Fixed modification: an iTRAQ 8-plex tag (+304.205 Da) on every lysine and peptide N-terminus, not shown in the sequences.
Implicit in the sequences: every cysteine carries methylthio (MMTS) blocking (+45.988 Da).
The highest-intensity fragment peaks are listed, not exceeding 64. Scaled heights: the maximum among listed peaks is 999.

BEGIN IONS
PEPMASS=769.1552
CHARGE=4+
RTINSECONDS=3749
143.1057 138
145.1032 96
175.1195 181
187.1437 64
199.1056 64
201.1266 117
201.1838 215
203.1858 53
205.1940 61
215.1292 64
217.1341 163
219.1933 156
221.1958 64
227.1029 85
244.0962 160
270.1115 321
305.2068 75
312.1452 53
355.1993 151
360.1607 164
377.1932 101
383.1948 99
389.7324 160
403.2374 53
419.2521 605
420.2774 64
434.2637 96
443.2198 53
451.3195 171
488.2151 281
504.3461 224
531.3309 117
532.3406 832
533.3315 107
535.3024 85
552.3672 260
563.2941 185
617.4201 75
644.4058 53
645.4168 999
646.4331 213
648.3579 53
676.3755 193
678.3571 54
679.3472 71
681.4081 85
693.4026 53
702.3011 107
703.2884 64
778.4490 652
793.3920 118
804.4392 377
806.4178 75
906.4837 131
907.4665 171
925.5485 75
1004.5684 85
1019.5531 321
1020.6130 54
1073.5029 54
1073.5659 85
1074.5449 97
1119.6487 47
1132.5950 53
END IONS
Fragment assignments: y1+ = 451.3195 | y2+ = 552.3672 | y3+ = 681.4081 | y4+ = 778.4490 | y4++ = 389.7324 | b1+ = 419.2521 | b2+ = 532.3406 | b3+ = 645.4168 | b6+ = 1004.5684 | a2+ = 504.3461 | a3+ = 617.4201 | int. PE-CO = 199.1056 | int. PE = 227.1029 | int. PFDQ = 488.2151
Best match: NLIPFDQMTIEDLNEAFPETK (0.90)
Modified residues: only the fixed ones | Calculated mass: 3072.5939 Da | Error: -0.7 ppm | Cleavages seen: 8 of 20 | Taxon: Homo sapiens | Neutral mass: 3072.592 Da | Residues whose order the peaks leave open: P4-D6, Q7-F17

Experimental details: Organism of origin: Homo sapiens. The study examines how the proteome of the human lung adenocarcinoma cell line Calu-3 changes on SARS-CoV-2 infection. Infection was done with and without calpeptin, a cysteine protease inhibitor that acts on the viral protease Mpro and on host cathepsin L and calpain. Each sample was fractionated, apparently by cation exchange, and the fractions were analysed by LC-MS/MS. Enzyme: trypsin. The instrument in this experiment was TripleTOF 5600.